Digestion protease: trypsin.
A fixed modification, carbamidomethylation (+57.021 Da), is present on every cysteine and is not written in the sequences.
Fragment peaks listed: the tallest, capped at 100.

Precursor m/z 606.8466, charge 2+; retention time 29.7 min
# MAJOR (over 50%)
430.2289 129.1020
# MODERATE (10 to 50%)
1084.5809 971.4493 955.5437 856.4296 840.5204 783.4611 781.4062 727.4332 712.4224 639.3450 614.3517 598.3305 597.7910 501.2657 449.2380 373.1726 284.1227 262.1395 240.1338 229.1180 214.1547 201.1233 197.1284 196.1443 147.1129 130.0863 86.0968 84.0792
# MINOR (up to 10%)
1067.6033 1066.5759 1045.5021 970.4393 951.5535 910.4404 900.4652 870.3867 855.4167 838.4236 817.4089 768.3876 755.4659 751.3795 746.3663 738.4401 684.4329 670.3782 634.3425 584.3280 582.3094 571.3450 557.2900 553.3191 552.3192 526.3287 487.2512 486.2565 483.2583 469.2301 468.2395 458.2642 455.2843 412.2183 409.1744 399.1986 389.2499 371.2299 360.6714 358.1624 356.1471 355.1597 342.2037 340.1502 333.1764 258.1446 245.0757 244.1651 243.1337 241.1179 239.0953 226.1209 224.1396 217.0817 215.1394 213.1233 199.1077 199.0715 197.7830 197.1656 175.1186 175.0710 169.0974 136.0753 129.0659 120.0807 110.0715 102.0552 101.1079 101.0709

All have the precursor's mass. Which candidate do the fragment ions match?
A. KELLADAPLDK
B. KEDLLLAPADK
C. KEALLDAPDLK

Candidate B: KEDLLLAPADK.

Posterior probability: 99%
Peak labels: 430.2289 y4, 129.1020 y1-H2O, 501.2657 y5, 614.3517 y6, 955.5437 y9, 262.1395 y2, 86.0968 imm. L/I, 1084.5809 y10, 783.4611 b7, 598.3305 prec-NH3(2+), 727.4332 y7, 147.1129 y1, 240.1338 b2-H2O, 284.1227 int(PAD), 840.5204 y8, 712.4224 b6, 373.1726 b3, 130.0863 y1-NH3, 201.1233 int(DL-CO), 229.1180 int(DL), 333.1764 y3, 258.1446 b2, 355.1597 b3-H2O, 1066.5759 b10, 486.2565 b4, 342.2037 int(DLL), 483.2583 y5-H2O, 412.2183 y4-H2O, 101.1079 a1, 951.5535 b9, 169.0974 int(AP), 356.1471 b3-NH3, 755.4659 a7, 102.0552 imm. E, 358.1624 int(EDL), 340.1502 int(EDL-H2O), 245.0757 int(ED), 684.4329 a6, 241.1179 b2-NH3, 582.3094 b5-NH3, 455.2843 int(DLLL), 217.0817 int(ED-CO), 469.2301 b4-NH3